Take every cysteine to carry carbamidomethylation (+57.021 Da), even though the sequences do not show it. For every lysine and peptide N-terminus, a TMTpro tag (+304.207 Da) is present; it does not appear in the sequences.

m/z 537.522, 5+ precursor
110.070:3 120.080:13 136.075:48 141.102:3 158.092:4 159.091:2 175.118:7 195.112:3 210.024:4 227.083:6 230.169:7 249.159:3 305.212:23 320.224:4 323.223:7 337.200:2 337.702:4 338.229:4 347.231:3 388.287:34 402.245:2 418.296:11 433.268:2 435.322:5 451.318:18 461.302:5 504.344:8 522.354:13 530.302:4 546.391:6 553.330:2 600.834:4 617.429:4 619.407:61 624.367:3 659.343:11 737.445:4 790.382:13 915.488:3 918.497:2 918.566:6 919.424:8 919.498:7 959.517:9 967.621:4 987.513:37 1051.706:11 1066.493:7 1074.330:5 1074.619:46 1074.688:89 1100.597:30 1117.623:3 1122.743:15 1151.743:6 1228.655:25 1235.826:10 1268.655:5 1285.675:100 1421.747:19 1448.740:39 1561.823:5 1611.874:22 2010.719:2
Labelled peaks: immonium Y at 136.075; whole tag at 305.212; b3²⁺ at 337.200; y1 at 451.318; y2-H2O at 504.344; y2 at 522.354; internal-LAK at 617.429; y3 at 619.407; a6 at 959.517; b6 at 987.513; y4 at 1051.706; b7 at 1100.597; y5 at 1122.743; b8 at 1228.655; y6 at 1235.826; b9-NH3 at 1268.655; b9 at 1285.675; b10 at 1448.740; b11 at 1561.823
Best hit: RPDGQELQGYLAKPAK (confident)
Modifications: only the fixed ones
Monoisotopic mass: 2682.5639 Da
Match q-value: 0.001

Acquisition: The digest was prepared with trypsin. Acquisition was done on Orbitrap Exploris 480. Multiply charged fragments may be listed at their singly charged m/z, since the data were charge-deconvoluted.